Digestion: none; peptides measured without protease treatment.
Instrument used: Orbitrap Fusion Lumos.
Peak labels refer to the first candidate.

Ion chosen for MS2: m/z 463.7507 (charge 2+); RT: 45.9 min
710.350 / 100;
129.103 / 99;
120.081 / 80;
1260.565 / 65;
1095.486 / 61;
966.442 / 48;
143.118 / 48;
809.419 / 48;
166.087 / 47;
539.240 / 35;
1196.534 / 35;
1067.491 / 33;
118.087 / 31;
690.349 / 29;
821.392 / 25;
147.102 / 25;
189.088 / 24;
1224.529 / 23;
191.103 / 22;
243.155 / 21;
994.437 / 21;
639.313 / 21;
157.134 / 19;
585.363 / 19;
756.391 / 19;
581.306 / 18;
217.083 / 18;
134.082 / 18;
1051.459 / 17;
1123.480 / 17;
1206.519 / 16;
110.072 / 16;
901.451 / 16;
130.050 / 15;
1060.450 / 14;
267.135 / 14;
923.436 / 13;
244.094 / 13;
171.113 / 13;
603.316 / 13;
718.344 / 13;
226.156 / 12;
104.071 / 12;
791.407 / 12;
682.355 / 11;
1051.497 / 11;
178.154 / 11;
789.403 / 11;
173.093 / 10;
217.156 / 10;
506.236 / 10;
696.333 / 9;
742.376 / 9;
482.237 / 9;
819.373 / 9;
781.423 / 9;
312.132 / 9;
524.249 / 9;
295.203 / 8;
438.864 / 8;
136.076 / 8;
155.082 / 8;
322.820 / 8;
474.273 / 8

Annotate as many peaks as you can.
118.087: y1
217.156: y2
756.391: y7
171.113: b2
482.237: b5
581.306: b6
710.350: b7
809.419: b8
791.407: b8-18
143.118: a2
682.355: a7
781.423: a8
312.132: internal SSH
110.072: imm(H)

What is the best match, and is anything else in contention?
GLSSHVEVV
Match probability: 0.99

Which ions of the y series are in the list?
y1, y2 and y7.

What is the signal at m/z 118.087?
m/z 118.087: y1, the last residue (V), charge 1+.